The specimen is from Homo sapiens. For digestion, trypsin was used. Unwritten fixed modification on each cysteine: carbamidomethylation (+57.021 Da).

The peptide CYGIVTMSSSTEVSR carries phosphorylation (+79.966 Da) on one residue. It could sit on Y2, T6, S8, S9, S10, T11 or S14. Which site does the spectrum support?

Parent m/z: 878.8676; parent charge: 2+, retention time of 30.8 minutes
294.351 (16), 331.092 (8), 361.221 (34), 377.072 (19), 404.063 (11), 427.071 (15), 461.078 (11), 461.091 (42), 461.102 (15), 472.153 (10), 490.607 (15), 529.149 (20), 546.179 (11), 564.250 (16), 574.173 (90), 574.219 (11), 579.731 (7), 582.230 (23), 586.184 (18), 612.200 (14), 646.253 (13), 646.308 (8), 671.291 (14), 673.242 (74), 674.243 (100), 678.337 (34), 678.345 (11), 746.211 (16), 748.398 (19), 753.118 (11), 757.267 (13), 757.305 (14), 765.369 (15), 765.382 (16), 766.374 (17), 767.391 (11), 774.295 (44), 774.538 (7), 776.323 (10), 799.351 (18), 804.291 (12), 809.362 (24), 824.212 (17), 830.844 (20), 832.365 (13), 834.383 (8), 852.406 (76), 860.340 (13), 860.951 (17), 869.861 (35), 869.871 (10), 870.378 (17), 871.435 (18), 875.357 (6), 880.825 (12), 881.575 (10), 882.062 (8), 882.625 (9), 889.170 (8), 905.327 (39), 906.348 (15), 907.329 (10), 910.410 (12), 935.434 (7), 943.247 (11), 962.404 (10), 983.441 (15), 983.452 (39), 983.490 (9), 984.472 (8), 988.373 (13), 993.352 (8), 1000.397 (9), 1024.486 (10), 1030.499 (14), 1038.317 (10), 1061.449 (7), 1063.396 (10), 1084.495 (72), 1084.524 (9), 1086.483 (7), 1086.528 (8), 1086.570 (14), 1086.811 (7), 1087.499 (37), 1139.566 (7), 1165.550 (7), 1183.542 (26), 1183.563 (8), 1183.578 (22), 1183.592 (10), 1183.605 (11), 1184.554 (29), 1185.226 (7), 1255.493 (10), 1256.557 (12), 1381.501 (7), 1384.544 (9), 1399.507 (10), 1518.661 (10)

The residue carrying it is Y2: CY[Phospho]GIVTMSSSTEVSR. The assignment to Y2 agrees with b4 at 574.173, b5 at 673.242 and y10 at 1084.495, while the assignment to T6 does not. Supporting ion data: b4 at 574.173, b5 at 673.242 and y8 at 852.406. Fit: Y2, not S8. Ion(s) b4 at 574.173, b5 at 673.242 and y8 at 852.406: match for Y2, no match for S9.

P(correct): 0.99
Assignments:
361.221 → y3
678.345 → y6
765.369 → y7
852.406 → y8
983.441 → y9
1084.495 → y10
1183.563 → y11
404.063 → b2
461.091 → b3
574.173 → b4
673.242 → b5
774.295 → b6
905.327 → b7
834.383 → y8-H2O
1165.550 → y11-H2O
546.179 → a4
869.861 → prec-H2O++